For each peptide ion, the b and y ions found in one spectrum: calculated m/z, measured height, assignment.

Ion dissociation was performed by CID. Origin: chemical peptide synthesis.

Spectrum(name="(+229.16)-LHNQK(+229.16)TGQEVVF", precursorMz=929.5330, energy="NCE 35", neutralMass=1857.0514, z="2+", mass_to_charge=[343.254, 480.313, 568.829, 590.864, 594.356, 619.375, 683.404, 722.415, 747.925, 758.409, 797.459, 846.994, 1079.673, 1136.651, 1180.720, 1264.710, 1378.753, 1515.812], relInt=[4, 3, 1, 4, 3, 3, 12, 3, 85, 2, 100, 92, 3, 3, 1, 2, 4, 4], assignment=["b1", "b2", "y8++", "b6++", "b3", "b7++", "b8++", "b4", "b9++", "y11++", "b10++", "b11++", "b5", "y8", "b6", "y9", "y10", "y11"])

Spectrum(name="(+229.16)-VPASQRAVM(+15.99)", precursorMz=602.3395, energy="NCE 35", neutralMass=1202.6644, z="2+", mass_to_charge=[329.239, 434.764, 470.282, 519.817, 584.361, 875.440], relInt=[55, 9, 5, 36, 9, 100], assignment=["b1", "b6++", "b7++", "b8++", "b4", "y8"])

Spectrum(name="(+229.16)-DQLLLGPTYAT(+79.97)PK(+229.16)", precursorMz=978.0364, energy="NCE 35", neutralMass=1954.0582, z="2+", mass_to_charge=[345.197, 376.276, 473.328, 543.775, 586.340, 654.343, 699.424, 725.380, 741.912, 805.941, 812.508, 869.529, 888.443, 966.582, 989.491, 1067.630, 1086.543, 1143.565, 1230.693, 1256.649, 1301.730, 1369.733, 1482.744], relInt=[5, 9, 100, 2, 11, 2, 20, 4, 2, 1, 39, 21, 2, 1, 6, 3, 5, 12, 4, 5, 4, 3, 3], assignment=["b1", "y1", "y2", "y7++", "b3", "y3", "b4", "y4", "y11++", "y12++", "b5", "b6", "y5", "b7", "y6", "b8", "y7", "y8", "b9", "y9", "b10", "y10", "b11"])